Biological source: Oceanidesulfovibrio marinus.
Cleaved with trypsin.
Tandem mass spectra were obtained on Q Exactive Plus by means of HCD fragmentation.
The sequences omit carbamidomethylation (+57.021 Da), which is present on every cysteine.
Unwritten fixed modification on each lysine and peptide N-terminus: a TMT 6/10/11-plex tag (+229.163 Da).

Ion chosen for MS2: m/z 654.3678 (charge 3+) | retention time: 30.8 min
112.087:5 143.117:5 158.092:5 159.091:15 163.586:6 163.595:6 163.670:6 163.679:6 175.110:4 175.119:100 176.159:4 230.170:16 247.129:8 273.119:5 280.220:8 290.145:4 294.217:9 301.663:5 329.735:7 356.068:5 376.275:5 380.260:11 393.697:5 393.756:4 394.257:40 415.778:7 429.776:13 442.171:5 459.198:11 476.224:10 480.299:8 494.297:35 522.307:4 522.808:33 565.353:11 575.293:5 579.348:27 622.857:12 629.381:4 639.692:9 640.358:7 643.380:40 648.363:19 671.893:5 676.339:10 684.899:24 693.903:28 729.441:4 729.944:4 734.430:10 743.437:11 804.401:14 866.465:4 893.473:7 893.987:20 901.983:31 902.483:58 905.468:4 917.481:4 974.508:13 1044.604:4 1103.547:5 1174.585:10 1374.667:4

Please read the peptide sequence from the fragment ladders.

A precursor at m/z 654.3678 with charge 3+ means a neutral mass of 1960.082 Da.

The y series is read from the C-terminus and starts from water plus a proton (19.018):
y1 175.119: +156.101 = R
y2 290.145: +115.026 = D
y3 476.224: +186.079 = W
y4 575.293: +99.069 = V
y5 676.339: +101.046 = T
y6 804.401: +128.062 = Q
y7 917.481: +113.080 = L/I
y8 974.508: +57.027 = G
y9 1103.547: +129.039 = E
y10 1174.585: +71.038 = A
y12 1374.667: +200.082 = tentatively A + E, order unknown
Going from the last y ion to the whole peptide (MH+): 586.42 = K(+229.16) with the terminal +229.16

These singly charged ions give only part of the sequence: K(200.082 Da)AEGLQTVWDR. Leu and Ile weigh the same, so both are written L.

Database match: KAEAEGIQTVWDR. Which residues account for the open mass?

200.082: AE, 200.080 by calculation
Whole peptide: calculated 1960.078 Da, measured 1960.082.

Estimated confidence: confident, 99%
What each peak is: 175.119 -> y1; 290.145 -> y2; 476.224 -> y3; 575.293 -> y4; 676.339 -> y5; 804.401 -> y6; 917.481 -> y7; 974.508 -> y8; 1103.547 -> y9; 1174.585 -> y10; 1374.667 -> y12; 294.217 -> b1 2+; 329.735 -> b2 2+; 394.257 -> b3 2+; 429.776 -> b4 2+; 494.297 -> b5 2+; 1044.604 -> b6; 522.808 -> b6 2+; 579.348 -> b7 2+; 643.380 -> b8 2+; 693.903 -> b9 2+; 743.437 -> b10 2+; 893.987 -> b12 2+; 158.092 -> y1-NH3; 273.119 -> y2-NH3; 459.198 -> y3-NH3; 393.697 -> y6-H2O 2+; 684.899 -> b9-H2O 2+; 734.430 -> b10-H2O 2+; 648.363 -> precursor-H2O 3+; 112.087 -> R-NH3 immonium; 159.091 -> W immonium; 230.170 -> cleaved tag